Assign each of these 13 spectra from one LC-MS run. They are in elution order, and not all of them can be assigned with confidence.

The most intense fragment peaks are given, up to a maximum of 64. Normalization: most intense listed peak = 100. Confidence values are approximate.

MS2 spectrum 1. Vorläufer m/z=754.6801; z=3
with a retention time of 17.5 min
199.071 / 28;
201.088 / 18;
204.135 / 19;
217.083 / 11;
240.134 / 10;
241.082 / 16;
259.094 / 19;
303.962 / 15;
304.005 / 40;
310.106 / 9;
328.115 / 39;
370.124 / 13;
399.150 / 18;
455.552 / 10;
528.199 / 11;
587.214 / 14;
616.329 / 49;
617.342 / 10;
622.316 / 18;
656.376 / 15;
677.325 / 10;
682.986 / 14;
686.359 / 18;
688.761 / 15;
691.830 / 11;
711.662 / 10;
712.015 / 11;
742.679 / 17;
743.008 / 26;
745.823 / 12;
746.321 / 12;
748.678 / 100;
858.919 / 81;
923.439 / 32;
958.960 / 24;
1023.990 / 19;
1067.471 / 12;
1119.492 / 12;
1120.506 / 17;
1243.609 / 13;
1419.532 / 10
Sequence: ESEAESEEKPESEGKPVSEGK, probability 90%
Mods: none
Elemental formula: C92H148N24O42
Monoisotopic mass: 2261.0183 Da
Mass error: +0.1 ppm
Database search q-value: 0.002
Source protein: Transcription elongation factor A protein-like 4 (TCEAL4, A0AAA9TRF8)
Protein's organism: Bos taurus
Measured neutral mass: 2261.018 Da
Fragment annotation:
b2-H2O	199.071
EA internal	201.088
y2	204.135
b2	217.083
EE-H2O internal	241.082
EE internal	259.094
b3-H2O	328.115
b4-H2O	399.150
b5-H2O	528.199
y6	616.329
y12^2	622.316
y13^2	686.359
y20^3	711.662
precursor-H2O^3	748.678
y16^2	858.919
y17^2	923.439
y18^2	958.960
y12	1243.609

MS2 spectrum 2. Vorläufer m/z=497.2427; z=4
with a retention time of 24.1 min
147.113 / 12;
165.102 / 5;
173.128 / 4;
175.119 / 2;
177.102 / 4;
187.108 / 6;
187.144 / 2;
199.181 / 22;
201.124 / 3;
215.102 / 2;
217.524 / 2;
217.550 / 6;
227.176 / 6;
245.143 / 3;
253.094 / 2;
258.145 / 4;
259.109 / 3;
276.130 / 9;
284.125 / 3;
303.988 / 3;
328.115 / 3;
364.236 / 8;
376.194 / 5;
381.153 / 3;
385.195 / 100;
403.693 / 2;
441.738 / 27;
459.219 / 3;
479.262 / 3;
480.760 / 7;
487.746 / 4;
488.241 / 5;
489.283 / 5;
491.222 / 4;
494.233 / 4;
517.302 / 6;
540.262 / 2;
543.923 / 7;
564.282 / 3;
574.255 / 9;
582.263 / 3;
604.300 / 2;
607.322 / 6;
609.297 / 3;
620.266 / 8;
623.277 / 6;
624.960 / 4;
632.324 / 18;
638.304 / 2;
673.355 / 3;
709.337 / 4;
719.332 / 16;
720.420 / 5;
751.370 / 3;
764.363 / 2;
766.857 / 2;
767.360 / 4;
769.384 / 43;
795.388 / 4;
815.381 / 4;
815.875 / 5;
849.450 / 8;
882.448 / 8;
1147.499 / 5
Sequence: IKDPDAAKPEDW(+15.99)DDRAK, probability 35%; another sequence or form, probability 65%
Measured neutral mass: 1984.942 Da
Fragment annotation:
y1	147.113
y2-NH3	201.124
y4^2	245.143
y6^2	403.693
y4	489.283
y14^3	543.923
y9^2	574.255
y15^3	582.263
y5	604.300
y16^3	624.960
y10^2	638.304
y12^2	709.337
y13^2	766.857
y13^2 13C	767.360
y14^2	815.381
y14^2 13C	815.875
y9	1147.499

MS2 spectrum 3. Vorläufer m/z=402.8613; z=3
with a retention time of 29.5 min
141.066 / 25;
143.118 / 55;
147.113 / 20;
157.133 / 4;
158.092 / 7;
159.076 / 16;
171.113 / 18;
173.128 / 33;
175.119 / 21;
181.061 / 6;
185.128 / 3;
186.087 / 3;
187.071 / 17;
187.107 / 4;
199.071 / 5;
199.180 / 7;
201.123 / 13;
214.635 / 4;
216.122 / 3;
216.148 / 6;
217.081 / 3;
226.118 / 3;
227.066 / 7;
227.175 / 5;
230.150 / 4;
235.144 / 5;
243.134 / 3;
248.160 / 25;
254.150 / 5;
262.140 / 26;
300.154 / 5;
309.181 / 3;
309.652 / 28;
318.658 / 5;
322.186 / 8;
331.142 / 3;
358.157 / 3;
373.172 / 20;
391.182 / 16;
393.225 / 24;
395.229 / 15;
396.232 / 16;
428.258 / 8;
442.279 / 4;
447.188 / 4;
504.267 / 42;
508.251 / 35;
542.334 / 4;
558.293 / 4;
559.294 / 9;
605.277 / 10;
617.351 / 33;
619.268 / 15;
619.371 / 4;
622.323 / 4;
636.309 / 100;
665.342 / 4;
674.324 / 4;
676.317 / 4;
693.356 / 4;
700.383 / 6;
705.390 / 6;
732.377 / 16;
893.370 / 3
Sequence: SLLGC(+57.02)APHQHS, probability 60%; another sequence or form, probability 40%
Measured neutral mass: 1205.562 Da
Fragment annotation:
a2	173.128
y3^2	186.087
b2	201.123
y8^2	447.188
y5	605.277
y6	676.317
y8	893.370

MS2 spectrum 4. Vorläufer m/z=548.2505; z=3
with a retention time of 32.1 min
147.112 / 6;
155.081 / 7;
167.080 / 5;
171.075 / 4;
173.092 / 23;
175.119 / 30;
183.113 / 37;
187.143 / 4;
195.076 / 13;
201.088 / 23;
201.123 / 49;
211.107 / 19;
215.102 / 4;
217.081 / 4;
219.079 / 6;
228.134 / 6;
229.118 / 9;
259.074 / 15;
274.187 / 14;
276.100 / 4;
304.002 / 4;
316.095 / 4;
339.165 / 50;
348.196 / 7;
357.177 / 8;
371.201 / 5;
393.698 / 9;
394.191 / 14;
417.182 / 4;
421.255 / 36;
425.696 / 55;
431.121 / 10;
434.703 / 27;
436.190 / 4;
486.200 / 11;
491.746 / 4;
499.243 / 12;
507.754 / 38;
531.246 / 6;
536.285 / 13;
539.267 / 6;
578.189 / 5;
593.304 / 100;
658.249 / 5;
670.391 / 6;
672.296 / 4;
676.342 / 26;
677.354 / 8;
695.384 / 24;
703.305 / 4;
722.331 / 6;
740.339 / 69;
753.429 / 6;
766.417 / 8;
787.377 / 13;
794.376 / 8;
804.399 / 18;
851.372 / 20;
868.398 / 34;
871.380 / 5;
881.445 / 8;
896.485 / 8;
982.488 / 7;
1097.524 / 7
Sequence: AEVDMDTDAPQVSHK, probability 90%
Mods: none
Elemental formula: C67H107N19O27S
Monoisotopic mass: 1641.7305 Da
Mass error: -0.5 ppm
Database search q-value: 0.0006
Source protein: Cytoplasmic dynein 1 heavy chain 1 (DYNC1H1, E1BDX8)
Protein's organism: Bos taurus
Measured neutral mass: 1641.730 Da
Fragment annotation:
y1	147.112
a2	173.092
b2	201.088
y6^2	348.196
y3	371.201
y9^2	491.746
y12^2	672.296
y6	695.384
y7	766.417
y8	881.445
y9	982.488
y10	1097.524

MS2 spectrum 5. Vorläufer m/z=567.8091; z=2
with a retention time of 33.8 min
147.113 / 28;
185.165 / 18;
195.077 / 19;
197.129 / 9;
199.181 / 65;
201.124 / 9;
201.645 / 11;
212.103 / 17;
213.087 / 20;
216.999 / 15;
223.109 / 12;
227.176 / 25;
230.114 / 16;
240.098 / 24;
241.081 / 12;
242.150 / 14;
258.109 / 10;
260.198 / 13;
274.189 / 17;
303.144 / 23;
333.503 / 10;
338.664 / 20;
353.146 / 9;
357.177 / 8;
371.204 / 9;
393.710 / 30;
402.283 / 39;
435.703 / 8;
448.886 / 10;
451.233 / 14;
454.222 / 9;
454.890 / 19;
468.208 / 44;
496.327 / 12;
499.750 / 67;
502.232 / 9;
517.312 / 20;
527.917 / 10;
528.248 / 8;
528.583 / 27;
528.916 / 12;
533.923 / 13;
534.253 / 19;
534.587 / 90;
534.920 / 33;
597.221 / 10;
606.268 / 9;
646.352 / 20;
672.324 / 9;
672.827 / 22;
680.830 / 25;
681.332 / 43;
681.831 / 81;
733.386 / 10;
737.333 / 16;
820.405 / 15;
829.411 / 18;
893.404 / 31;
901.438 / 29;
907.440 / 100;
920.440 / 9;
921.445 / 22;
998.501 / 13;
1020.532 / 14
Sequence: ILSSSLEEQK selected as M+1, probability 99%
Mods: none
Elemental formula: C48H84N12O19
Monoisotopic mass: 1132.5976 Da
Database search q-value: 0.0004
Source protein: Thyroid hormone receptor interactor 11 (TRIP11, A0A3Q1MQ84)
Protein's organism: Bos taurus
Measured neutral mass: 1133.604 Da (M+1 peak)
Fragment annotation:
y1	147.113
a2	199.181
b2	227.176
y8^2	454.222
y5	646.352
y6	733.386
y7	820.405
y8	907.440
y9	1020.532

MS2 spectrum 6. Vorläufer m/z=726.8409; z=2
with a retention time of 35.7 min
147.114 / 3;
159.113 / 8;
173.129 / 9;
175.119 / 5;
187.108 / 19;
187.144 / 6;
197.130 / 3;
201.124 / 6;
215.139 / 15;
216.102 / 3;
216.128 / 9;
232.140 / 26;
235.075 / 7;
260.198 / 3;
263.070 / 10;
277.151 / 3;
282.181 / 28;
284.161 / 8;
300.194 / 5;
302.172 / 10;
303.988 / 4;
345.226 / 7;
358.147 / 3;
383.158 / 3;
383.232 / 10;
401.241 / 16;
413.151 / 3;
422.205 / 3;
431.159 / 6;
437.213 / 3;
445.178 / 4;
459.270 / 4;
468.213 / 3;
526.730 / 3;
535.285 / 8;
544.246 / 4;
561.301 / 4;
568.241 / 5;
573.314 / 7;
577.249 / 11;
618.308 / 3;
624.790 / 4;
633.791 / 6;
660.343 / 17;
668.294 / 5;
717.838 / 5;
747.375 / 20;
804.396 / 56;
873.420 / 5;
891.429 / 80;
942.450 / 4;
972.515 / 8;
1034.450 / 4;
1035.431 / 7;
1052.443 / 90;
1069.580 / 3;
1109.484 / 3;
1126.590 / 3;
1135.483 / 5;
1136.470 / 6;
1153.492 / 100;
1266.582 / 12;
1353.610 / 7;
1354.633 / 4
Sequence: no peptide assigned
Measured neutral mass: 1451.667 Da

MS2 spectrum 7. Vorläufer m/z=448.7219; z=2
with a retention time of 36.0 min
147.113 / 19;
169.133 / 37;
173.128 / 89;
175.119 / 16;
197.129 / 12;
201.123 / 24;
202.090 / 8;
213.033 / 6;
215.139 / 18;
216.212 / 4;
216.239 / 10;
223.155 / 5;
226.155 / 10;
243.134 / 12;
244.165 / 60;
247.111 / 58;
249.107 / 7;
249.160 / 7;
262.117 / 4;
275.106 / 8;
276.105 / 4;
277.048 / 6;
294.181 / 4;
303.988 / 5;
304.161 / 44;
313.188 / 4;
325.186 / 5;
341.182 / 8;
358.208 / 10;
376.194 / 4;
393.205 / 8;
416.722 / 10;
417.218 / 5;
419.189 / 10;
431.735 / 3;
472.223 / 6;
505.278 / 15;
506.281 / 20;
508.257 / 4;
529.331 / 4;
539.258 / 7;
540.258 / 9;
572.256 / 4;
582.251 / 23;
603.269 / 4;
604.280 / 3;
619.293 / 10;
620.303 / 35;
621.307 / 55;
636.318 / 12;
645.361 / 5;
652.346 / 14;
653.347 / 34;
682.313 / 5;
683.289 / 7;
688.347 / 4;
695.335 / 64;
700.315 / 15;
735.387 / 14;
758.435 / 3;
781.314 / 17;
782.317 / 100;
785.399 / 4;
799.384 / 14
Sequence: PVQM(+15.99)MFK, probability 85%; PVQMM(+15.99)FK, probability 5%
Same sequence; the site is what is uncertain.
Mods: oxidation on M4
Elemental formula: C40H65N9O10S2
Monoisotopic mass: 895.4296 Da
Mass error: -0.4 ppm
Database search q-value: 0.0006
Measured neutral mass: 895.429 Da
Fragment annotation (first sequence):
y1	147.113
a2	169.133
b2	197.129
y2	294.181
b3	325.186
precursor-CH4SO^2	416.722
b4	472.223
y4-CH4SO	508.257
y4	572.256
b5	603.269
y5-CH4SO	636.318
y5-NH3	683.289
y5	700.315
y6-CH4SO	735.387
y6	799.384

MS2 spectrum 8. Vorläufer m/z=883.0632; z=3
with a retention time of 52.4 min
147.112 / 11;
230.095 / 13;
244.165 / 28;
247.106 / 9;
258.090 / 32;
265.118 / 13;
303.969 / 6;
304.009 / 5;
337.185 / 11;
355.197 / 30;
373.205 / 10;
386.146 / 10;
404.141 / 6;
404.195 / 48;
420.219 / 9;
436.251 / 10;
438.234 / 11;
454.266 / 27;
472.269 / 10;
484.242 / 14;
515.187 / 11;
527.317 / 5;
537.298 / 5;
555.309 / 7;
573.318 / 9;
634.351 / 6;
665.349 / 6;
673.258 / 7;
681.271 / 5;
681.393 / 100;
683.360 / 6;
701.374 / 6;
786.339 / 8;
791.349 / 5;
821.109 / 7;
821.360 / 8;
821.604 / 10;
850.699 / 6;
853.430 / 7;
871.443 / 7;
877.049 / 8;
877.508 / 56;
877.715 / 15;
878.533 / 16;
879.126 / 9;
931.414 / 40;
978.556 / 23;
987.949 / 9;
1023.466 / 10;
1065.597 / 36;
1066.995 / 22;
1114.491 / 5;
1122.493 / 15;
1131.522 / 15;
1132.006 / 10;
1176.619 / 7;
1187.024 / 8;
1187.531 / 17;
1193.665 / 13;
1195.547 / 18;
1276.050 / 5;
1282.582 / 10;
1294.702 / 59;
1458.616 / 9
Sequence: PC(+57.02)QESALPQISEAERESSEDPC(+57.02)K, probability 90%
Mods: carbamidomethylation on C2 and carbamidomethylation on C22
Elemental formula: C106H171N31O44S2
Monoisotopic mass: 2646.1538 Da
Mass error: +5.3 ppm
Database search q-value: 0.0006
Source protein: LRR binding FLII interacting protein 1 (LRRFIP1, A0A3Q1MHP5)
Protein's organism: Bos taurus
Measured neutral mass: 2646.168 Da
Fragment annotation:
y1	147.112
a2	230.095
b2	258.090
b3	386.146
y3	404.195
b4	515.187
b6	673.258
b7	786.339
y22^3	850.699
precursor-H2O^3	877.049
y16^2	931.414
y17^2	987.949
y18^2	1023.466
y19^2	1066.995
b20^2	1122.493
y20^2	1131.522
y21-NH3^2	1187.024
y21-NH3^2 13C	1187.531
y21^2	1195.547

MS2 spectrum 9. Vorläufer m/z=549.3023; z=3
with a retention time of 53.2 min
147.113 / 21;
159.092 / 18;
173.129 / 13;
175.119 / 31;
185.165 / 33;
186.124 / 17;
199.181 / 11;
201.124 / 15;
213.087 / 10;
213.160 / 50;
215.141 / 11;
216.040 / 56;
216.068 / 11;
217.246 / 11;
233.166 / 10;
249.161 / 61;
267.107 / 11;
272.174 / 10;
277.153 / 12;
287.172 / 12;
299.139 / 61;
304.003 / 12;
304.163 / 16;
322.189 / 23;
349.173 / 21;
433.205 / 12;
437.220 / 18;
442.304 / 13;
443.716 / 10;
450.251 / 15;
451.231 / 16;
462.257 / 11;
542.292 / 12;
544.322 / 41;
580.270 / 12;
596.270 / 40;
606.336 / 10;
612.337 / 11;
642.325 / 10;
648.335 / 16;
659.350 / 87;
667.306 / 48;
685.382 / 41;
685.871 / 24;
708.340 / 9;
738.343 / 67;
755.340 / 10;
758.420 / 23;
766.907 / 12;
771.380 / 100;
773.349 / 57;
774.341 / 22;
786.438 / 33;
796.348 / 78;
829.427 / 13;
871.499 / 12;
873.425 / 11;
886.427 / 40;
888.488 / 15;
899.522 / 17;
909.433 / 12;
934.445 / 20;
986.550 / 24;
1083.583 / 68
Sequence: LYTGKPDLVN(+0.98)GLQAR, probability 99%
Mods: deamidation on N10
Elemental formula: C73H120N20O23
Monoisotopic mass: 1644.8835 Da
Mass error: +0.9 ppm
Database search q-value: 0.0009
Source protein: Chromosome 14 open reading frame 1 ortholog (ERG28, Q3T018)
Protein's organism: Bos taurus
Measured neutral mass: 1644.885 Da
Fragment annotation:
y1	175.119
a2	249.161
b2	277.153
TGK internal	287.172
y10^2	542.292
y5	544.322
y11^2	606.336
y6-NH3	642.325
y6	659.350
y13^2	685.382
y7	758.420
y14^2	766.907
y8	871.499
b8	888.488
y10	1083.583

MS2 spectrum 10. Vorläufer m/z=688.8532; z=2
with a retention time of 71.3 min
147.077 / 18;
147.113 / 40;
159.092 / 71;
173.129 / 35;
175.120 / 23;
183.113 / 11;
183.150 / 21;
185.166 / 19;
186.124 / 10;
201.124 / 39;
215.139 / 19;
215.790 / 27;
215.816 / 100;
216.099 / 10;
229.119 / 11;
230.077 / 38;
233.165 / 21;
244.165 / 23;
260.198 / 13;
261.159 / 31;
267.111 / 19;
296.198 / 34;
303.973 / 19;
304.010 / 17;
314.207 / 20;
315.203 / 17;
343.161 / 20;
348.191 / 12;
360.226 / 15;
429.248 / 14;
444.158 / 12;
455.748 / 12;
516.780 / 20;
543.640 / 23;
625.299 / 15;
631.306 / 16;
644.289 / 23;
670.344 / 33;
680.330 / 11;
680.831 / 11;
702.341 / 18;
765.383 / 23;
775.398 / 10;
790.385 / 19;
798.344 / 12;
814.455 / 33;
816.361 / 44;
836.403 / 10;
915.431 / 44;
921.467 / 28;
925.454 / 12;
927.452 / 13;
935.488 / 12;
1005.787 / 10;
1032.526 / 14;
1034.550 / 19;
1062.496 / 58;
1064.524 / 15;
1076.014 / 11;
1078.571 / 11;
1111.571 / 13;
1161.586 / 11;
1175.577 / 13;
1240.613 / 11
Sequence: ISIFVEPC(+57.02)DAPK selected as M+1, probability 99%
Mods: carbamidomethylation on C8
Elemental formula: C62H98N14O19S
Monoisotopic mass: 1374.6853 Da
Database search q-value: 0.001
Source protein: Nuclear RNA export factor 3 (NXF3, G5E5Z2)
Protein's organism: Bos taurus
Measured neutral mass: 1375.692 Da (M+1 peak)
Fragment annotation:
y1	147.113
a2	173.129
b2-H2O	183.113
b2	201.124
y2	244.165
b3-H2O	296.198
b3	314.207
y3	315.203
SIF internal	348.191
IFV internal	360.226
PC(+57.02)DA internal	444.158
y7-H2O	798.344
y7	816.361
y8	915.431
y9	1062.496
y10	1175.577

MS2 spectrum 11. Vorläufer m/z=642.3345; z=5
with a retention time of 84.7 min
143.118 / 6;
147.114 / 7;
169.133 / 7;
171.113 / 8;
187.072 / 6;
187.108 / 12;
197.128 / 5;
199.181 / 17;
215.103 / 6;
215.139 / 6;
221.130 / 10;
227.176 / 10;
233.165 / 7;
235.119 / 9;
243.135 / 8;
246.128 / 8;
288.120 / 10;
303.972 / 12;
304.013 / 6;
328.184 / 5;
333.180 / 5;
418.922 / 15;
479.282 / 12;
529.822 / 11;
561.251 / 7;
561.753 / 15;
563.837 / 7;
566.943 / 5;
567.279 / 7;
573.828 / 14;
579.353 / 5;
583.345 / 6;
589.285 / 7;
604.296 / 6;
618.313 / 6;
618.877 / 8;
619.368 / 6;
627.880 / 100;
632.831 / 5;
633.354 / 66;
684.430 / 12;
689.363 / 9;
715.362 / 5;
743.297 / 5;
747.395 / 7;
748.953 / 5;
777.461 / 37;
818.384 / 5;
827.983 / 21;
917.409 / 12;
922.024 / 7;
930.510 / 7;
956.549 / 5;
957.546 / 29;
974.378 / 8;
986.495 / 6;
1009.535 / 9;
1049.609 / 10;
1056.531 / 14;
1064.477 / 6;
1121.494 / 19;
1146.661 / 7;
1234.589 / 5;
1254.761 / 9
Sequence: TFSHELSDFGLESTTGEIPVVAVRTAKGEK selected as M+2, probability 99%
Mods: none
Elemental formula: C141H225N37O48
Monoisotopic mass: 3204.6303 Da
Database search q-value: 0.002
Source protein: Protein disulfide-isomerase A3 (PDIA3, P38657)
Protein's organism: Bos taurus
Measured neutral mass: 3206.636 Da (M+2 peak)
Fragment annotation:
GL-CO internal	143.118
y1	147.114
PV-CO internal	169.133
GL internal	171.113
GE internal	187.072
PV internal	197.128
EL-CO internal	215.139
a2	221.130
EL internal	243.135
TGE internal	288.120
y3	333.180
y12^3	418.922
y10^2	529.822
b10^2	561.251
b10^2 13C	561.753
y11^2	579.353
y12-H2O^2	618.877
y12-NH3^2	619.368
y12^2	627.880
y6	633.354
y13^2	684.430
y14^2	748.953
y15^2	777.461
y16^2	827.983
b8	917.409
y18^2	922.024
b9	1064.477
b10	1121.494
b11	1234.589
y12	1254.761

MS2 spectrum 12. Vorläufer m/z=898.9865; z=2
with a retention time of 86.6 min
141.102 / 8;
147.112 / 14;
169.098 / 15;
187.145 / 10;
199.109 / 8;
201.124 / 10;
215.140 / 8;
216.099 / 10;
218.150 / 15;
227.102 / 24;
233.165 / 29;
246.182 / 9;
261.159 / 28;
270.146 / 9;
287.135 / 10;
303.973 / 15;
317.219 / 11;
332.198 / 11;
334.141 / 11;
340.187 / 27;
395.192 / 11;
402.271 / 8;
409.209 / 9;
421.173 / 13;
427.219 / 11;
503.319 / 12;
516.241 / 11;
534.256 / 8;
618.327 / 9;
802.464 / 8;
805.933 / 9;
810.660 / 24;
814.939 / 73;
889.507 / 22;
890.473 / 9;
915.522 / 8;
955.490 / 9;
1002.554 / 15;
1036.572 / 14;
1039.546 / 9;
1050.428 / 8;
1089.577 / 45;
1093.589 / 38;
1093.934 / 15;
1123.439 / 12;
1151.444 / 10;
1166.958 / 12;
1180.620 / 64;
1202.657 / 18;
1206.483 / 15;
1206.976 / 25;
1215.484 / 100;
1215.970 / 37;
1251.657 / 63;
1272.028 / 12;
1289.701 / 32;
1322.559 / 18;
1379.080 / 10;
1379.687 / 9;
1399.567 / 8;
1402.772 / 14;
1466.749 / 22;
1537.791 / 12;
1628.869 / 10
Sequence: PAPELSLSSQDLELVAK, probability 99%
Mods: none
Elemental formula: C79H133N19O28
Monoisotopic mass: 1795.9567 Da
Mass error: +0.9 ppm
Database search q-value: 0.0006
Source protein: DNA fragmentation factor subunit alpha (DFFA, Q0VC37)
Protein's organism: Bos taurus
Measured neutral mass: 1795.958 Da
Fragment annotation:
a2	141.102
y1	147.112
b2	169.098
y2-NH3	201.124
y2	218.150
y3	317.219
PEL internal	340.187
b4	395.192
PELS internal	427.219
y15-H2O^2	805.933
y15^2	814.939
precursor-NH3^2	890.473
y8	915.522
y9	1002.554
y10	1089.577
y11	1202.657
y12	1289.701
y13	1402.772
y15	1628.869

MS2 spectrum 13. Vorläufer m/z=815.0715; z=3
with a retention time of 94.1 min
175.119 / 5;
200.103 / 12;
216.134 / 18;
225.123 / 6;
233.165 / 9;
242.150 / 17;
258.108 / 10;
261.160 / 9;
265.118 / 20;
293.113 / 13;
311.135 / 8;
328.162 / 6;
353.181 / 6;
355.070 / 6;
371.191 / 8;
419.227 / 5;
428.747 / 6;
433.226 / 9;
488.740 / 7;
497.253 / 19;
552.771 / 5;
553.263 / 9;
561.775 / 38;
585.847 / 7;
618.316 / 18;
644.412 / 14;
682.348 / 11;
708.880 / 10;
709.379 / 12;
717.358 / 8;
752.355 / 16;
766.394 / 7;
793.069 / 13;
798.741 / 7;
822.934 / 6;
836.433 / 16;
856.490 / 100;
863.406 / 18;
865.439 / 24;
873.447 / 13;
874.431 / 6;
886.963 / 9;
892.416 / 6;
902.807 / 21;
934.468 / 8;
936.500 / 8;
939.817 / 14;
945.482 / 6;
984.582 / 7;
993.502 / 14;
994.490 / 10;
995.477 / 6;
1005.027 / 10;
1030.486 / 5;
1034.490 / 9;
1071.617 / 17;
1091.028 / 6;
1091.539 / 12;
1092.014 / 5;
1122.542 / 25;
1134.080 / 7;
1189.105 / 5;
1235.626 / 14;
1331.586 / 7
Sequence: KLHDEEIQELQAQIQEQHVQ, probability 45%; another sequence or form, probability 55%
Measured neutral mass: 2442.193 Da
Fragment annotation:
QAQ internal	328.162
EIQ-H2O internal	353.181
EIQ internal	371.191
b7^2	433.226
b8-NH3^2	488.740
b8^2	497.253
b9-H2O^2	552.771
b9-NH3^2	553.263
b9^2	561.775
b10^2	618.316
b11^2	682.348
y12-NH3^2	717.358
b6	752.355
b7	865.439
b8	993.502
b18-NH3^2	1091.028
b18-NH3^2 13C	1091.539
b9	1122.542
b10	1235.626

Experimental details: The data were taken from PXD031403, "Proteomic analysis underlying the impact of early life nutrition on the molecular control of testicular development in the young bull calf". The sample material stems from Bos taurus. Holstein bull calves were fed a high or moderate plane of nutrition for the first 12 weeks of life. Testes parenchyma proteomes were compared to see how early life nutrition affects testicular development. Conditions of this sample: material: testes parenchyma. Proteolysis: trypsin. Precursors were fragmented using HCD; instrument: Q Exactive.